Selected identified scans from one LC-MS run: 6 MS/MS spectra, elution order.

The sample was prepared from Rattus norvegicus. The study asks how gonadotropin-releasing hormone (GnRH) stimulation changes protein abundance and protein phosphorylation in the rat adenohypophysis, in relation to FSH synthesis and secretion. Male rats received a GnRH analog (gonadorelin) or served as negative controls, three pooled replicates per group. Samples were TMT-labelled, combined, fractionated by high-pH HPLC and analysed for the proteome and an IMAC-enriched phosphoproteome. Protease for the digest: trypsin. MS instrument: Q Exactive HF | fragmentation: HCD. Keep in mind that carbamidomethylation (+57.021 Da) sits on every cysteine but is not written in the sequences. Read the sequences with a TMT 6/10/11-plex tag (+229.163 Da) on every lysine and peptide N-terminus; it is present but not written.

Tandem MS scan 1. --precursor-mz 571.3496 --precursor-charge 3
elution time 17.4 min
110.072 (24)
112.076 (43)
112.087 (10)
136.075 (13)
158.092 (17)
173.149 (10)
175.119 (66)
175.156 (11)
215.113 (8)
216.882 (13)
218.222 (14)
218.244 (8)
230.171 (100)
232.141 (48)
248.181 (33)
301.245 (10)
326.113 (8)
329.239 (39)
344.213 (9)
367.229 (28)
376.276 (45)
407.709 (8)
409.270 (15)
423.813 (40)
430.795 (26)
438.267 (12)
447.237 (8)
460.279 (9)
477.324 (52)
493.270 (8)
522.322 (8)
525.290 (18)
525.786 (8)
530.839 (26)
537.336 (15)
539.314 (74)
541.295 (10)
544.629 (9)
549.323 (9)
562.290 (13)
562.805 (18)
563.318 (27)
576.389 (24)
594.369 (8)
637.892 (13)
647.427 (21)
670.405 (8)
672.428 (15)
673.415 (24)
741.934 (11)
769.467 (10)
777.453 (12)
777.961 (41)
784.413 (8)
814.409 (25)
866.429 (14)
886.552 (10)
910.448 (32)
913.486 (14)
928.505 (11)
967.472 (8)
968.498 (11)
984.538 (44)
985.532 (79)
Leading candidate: HASPEDIKK
Est. probability: 98%
Cleavages seen: 5 of 8
Fragment matches: 376.276 -> y(1) | 423.813 -> y(3)(2+) | 594.369 -> y(6)(2+) | 637.892 -> y(7)(2+) | 673.415 -> y(8)(2+) | 367.229 -> b(1) | 438.267 -> b(2) | 525.290 -> b(3) | 866.429 -> b(6) | 537.336 -> y(5)-NH3(2+) | 110.072 -> imm H | 230.171 -> intact tag

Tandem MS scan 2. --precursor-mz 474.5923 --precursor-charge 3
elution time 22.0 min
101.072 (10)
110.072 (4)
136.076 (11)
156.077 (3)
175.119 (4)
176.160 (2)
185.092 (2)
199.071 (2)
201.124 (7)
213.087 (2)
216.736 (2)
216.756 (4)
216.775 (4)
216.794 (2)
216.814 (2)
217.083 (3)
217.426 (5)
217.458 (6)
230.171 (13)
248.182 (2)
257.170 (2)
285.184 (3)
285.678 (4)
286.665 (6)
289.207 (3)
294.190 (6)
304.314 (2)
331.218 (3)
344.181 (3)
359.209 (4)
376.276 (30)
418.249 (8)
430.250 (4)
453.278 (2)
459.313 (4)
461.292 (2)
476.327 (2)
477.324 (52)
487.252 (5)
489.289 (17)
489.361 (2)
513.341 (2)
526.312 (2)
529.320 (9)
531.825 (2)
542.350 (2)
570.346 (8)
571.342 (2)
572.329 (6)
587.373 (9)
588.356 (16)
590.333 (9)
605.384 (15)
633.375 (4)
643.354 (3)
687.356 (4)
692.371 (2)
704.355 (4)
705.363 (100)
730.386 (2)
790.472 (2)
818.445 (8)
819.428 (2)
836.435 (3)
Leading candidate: EAVYSGVQSPR
Est. probability: 90%
Cleavages seen: 7 of 10
Fragment matches: 175.119 -> y(1) | 643.354 -> y(6) | 730.386 -> y(7) | 359.209 -> b(1) | 430.250 -> b(2) | 529.320 -> b(3) | 836.435 -> b(6) | 331.218 -> a(1) | 101.072 -> imm Q | 136.076 -> imm Y | 230.171 -> intact tag
Apparently also in the isolation window: TSATDLQTK/3 at m/z 474.95, with 376.276 -> y(1) | 418.249 -> b(2) | 477.324 -> y(2) | 489.289 -> b(3) | 590.333 -> b(4) | 605.384 -> y(3) | 705.363 -> b(5) | 818.445 -> b(6)

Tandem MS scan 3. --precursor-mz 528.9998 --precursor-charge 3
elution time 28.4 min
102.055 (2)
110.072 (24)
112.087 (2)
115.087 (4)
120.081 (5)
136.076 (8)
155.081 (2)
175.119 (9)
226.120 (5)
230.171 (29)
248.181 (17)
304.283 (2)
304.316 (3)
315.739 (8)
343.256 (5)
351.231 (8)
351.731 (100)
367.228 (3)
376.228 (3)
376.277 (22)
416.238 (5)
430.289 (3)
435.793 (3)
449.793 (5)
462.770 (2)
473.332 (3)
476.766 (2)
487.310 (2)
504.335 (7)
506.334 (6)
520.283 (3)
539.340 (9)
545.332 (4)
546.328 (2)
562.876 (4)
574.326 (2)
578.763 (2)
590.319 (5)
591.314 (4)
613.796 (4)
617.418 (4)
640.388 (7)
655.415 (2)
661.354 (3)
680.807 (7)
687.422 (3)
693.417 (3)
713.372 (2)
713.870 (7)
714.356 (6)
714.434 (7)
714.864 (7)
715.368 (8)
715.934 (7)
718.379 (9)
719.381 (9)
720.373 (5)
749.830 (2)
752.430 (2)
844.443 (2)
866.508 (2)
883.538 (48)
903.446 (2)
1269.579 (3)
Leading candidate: KDPVLLQGTR
Est. probability: 99%
Cleavages seen: 6 of 9
Fragment matches: 175.119 -> y(1) | 574.326 -> y(5) | 687.422 -> y(6) | 883.538 -> y(8) | 351.731 -> b(2)(2+) | 449.793 -> b(4)(2+) | 506.334 -> b(5)(2+) | 562.876 -> b(6)(2+) | 655.415 -> b(8)(2+) | 866.508 -> y(8)-NH3 | 112.087 -> imm R-NH3 | 230.171 -> intact tag
Apparently also in the isolation window: ISCAGPQTYK/3 at m/z 528.29, with 376.277 -> y(1) | 430.289 -> b(2) | 539.340 -> y(2) | 590.319 -> b(3) | 640.388 -> y(3) | 661.354 -> b(4) | 718.379 -> b(5)

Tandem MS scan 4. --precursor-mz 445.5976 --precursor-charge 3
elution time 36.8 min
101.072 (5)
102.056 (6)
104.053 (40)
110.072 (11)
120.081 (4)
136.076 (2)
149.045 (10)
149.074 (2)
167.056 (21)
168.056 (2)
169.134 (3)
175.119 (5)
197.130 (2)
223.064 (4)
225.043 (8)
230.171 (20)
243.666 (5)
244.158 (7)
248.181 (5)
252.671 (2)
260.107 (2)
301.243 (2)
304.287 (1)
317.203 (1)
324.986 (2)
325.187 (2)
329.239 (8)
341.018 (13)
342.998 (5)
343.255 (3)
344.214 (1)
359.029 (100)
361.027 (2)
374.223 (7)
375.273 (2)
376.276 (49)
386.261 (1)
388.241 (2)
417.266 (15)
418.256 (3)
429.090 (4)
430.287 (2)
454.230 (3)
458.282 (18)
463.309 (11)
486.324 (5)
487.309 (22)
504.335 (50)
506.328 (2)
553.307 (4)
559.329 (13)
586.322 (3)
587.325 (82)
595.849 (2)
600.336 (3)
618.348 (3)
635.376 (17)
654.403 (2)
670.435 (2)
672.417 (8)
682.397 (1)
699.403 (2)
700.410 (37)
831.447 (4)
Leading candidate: VEEIMQK
Est. probability: 99%
Cleavages seen: 6 of 6
Fragment matches: 376.276 -> y(1) | 504.335 -> y(2) | 252.671 -> y(2)(2+) | 635.376 -> y(3) | 329.239 -> b(1) | 458.282 -> b(2) | 587.325 -> b(3) | 700.410 -> b(4) | 831.447 -> b(5) | 486.324 -> y(2)-H2O | 487.309 -> y(2)-NH3 | 244.158 -> y(2)-NH3(2+) | 618.348 -> y(3)-NH3 | 682.397 -> b(4)-H2O | 301.243 -> a(1) | 430.287 -> a(2) | 559.329 -> a(3) | 672.417 -> a(4) | 260.107 -> internal MQ | 101.072 -> imm Q | 102.056 -> imm E | 104.053 -> imm M | 230.171 -> intact tag

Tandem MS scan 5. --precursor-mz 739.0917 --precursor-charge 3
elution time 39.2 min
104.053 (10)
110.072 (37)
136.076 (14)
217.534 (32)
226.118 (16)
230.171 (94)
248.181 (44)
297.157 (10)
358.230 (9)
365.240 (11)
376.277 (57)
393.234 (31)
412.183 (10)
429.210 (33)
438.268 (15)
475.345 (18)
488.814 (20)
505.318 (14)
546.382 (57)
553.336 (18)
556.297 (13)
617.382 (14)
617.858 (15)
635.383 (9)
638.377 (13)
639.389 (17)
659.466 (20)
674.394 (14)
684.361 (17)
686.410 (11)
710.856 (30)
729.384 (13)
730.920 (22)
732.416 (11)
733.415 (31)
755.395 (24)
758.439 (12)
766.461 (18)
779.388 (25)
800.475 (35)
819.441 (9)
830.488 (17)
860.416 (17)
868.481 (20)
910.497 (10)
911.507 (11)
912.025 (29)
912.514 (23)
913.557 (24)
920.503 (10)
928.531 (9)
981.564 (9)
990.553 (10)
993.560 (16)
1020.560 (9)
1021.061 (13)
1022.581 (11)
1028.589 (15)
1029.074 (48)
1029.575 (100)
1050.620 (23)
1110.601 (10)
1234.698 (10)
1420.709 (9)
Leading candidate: YYQAILEENKEK
Est. probability: 99%
Cleavages seen: 10 of 11
Fragment matches: 376.277 -> y(1) | 505.318 -> y(2) | 488.814 -> y(4)(2+) | 553.336 -> y(5)(2+) | 1234.698 -> y(6) | 617.858 -> y(6)(2+) | 674.394 -> y(7)(2+) | 766.461 -> y(9)(2+) | 830.488 -> y(10)(2+) | 912.025 -> y(11)(2+) | 393.234 -> b(1) | 556.297 -> b(2) | 684.361 -> b(3) | 755.395 -> b(4) | 868.481 -> b(5) | 981.564 -> b(6) | 1110.601 -> b(7) | 920.503 -> b(11)(2+) | 911.507 -> b(11)-H2O(2+) | 365.240 -> a(1) | 733.415 -> prec-NH3(3+) | 136.076 -> imm Y | 230.171 -> intact tag

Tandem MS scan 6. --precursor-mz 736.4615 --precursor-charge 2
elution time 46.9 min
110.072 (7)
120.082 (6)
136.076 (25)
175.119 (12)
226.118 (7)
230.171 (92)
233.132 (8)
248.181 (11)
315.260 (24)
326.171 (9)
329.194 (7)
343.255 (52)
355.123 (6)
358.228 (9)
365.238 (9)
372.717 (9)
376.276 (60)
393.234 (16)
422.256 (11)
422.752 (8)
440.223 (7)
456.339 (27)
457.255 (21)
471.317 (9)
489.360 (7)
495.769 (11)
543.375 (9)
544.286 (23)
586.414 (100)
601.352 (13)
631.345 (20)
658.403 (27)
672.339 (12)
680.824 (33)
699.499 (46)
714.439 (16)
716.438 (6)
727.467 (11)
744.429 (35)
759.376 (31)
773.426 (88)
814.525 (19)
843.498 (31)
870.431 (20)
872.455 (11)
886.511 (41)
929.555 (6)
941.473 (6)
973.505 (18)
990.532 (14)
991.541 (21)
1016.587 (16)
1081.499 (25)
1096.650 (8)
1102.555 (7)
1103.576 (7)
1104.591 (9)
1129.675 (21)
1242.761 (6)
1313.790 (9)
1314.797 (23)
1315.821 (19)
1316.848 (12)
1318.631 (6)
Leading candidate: ILSDDIPIK
Est. probability: 99%
Cleavages seen: 8 of 8
Fragment matches: 376.276 -> y(1) | 489.360 -> y(2) | 586.414 -> y(3) | 699.499 -> y(4) | 814.525 -> y(5) | 929.555 -> y(6) | 1016.587 -> y(7) | 1129.675 -> y(8) | 343.255 -> b(1) | 456.339 -> b(2) | 543.375 -> b(3) | 658.403 -> b(4) | 773.426 -> b(5) | 886.511 -> b(6) | 1096.650 -> b(8) | 315.260 -> a(1) | 326.171 -> internal DIP | 230.171 -> intact tag